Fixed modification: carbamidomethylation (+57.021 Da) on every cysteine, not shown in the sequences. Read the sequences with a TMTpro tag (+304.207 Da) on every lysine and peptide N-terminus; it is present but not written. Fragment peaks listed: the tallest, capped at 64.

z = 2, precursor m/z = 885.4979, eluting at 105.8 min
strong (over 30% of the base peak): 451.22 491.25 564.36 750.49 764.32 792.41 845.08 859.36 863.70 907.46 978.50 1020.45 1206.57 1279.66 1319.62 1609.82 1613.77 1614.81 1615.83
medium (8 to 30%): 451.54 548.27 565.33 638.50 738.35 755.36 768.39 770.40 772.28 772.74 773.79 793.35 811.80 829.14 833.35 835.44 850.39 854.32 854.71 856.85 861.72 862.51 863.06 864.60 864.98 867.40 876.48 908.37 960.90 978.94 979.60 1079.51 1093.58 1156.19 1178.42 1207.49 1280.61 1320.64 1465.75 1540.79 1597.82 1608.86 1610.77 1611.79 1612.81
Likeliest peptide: WWDDLWLK
Assignment confidence: 99%
Could also be: none
Molecular formula: C75[13C]14H126N14[15N]4O19
Mass error: +0.8 ppm
Share of listed intensity explained: 52%
Bonds covered: 7 of 7
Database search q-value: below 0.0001
Measured neutral mass: 1768.981 Da
Order not shown by the fragments: none
Marked peaks: y1 451.22 | b1 491.25 | y2 564.36 | y2 13C 565.33 | y3 750.49 | a3 764.32 | b3 792.41 | b3 13C 793.35 | y4 863.70 | y4 13C 864.60 | prec-H2O^2+ 876.48 | b4 907.46 | b4 13C 908.37 | y5 978.50 | b5 1020.45 | y6 1093.58 | b6 1206.57 | b6 13C 1207.49 | y7 1279.66 | y7 13C 1280.61 | b7 1319.62 | b7 13C 1320.64

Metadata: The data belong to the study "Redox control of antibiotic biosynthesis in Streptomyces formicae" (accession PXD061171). The sample material stems from Streptomyces formicae. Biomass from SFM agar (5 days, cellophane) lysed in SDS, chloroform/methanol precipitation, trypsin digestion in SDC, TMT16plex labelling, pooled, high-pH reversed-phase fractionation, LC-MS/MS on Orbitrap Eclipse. Recorded for this sample: material: whole-cell biomass; medium: SFM agar; time: 5 days growth. The digesting enzyme was trypsin. MS instrument: Orbitrap Eclipse | fragmentation: CID. Fragment tolerance: 0.5 m/z.